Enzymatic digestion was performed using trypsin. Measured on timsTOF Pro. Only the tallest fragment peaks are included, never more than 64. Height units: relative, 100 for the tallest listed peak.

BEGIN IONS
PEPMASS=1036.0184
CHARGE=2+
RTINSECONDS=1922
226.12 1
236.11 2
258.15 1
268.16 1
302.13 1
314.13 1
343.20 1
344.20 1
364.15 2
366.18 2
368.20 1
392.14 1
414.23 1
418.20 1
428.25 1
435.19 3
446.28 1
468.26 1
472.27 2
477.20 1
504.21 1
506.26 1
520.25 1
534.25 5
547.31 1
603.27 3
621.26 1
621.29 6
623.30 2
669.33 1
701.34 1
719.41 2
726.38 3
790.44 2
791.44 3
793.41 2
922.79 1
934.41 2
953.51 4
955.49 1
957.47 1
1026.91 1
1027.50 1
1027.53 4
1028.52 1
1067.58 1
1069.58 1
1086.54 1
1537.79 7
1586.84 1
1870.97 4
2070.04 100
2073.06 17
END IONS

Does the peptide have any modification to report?
Modifications to report: none.

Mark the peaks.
[(547.31, "y5"), (719.41, "y7"), (790.44, "y8"), (953.51, "y9"), (1537.79, "y15"), (1870.97, "y18"), (364.15, "b3"), (435.19, "b4"), (534.25, "b5"), (621.29, "b6"), (934.41, "b9"), (603.27, "b6-H2O"), (506.26, "a5"), (1027.50, "p-NH3(2+)")]

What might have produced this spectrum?
AEYAVSPDTAIYATATGNKK (0.99)

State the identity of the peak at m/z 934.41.
You are looking at b9 at m/z 934.41, which corresponds to the first 9 residues (AEYAVSPDT), charge 1+.

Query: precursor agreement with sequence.
-2.3 ppm, based on a calculated m/z of 1036.0208.